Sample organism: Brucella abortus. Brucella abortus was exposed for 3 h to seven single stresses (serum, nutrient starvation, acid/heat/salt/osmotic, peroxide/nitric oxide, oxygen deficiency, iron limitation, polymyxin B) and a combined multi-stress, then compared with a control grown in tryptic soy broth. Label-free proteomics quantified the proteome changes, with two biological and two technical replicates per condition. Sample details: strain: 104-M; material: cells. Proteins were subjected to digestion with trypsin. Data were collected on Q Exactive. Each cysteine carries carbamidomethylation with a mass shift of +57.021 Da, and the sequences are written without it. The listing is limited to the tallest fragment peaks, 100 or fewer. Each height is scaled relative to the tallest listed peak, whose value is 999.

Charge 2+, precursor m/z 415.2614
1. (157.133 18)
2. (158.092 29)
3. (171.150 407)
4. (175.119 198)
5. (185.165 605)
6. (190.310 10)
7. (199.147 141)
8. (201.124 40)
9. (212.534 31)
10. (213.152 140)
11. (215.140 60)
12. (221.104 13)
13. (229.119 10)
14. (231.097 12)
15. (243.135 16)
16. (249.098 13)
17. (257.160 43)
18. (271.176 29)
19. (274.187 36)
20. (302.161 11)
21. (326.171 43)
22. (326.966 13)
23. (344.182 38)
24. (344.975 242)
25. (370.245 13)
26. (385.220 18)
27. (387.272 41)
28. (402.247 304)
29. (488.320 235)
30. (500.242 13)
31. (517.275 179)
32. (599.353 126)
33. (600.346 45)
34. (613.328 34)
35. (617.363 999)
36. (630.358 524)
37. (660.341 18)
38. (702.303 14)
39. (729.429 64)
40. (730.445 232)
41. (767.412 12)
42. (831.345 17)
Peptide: VIETLVR
Est. probability: 99%
Modified residues: none | Formula: C37H68N10O11 | Monoisotopic mass: 828.5069 Da | Mass error: +1.6 ppm | Explained intensity: 54% | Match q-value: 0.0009 | Organism: Brucella abortus | Neutral mass: 828.508 Da | Residues whose order the peaks leave open: none
Fragment assignments: 175.119 is y1, 274.187 is y2, 387.272 is y3, 488.320 is y4, 617.363 is y5, 730.445 is y6, 158.092 is y1-NH3, 257.160 is y2-NH3, 370.245 is y3-NH3, 599.353 is y5-H2O, 185.165 is a2, 215.140 is int. TL, 231.097 is int. ET, 243.135 is int. IE, 326.171 is int. IET-H2O, 344.182 is int. IET
Another precursor seems to contribute: VVLDGGLR/2 at m/z 414.75, with 402.247 is y4, 517.275 is y5, 630.358 is y6, 729.429 is y7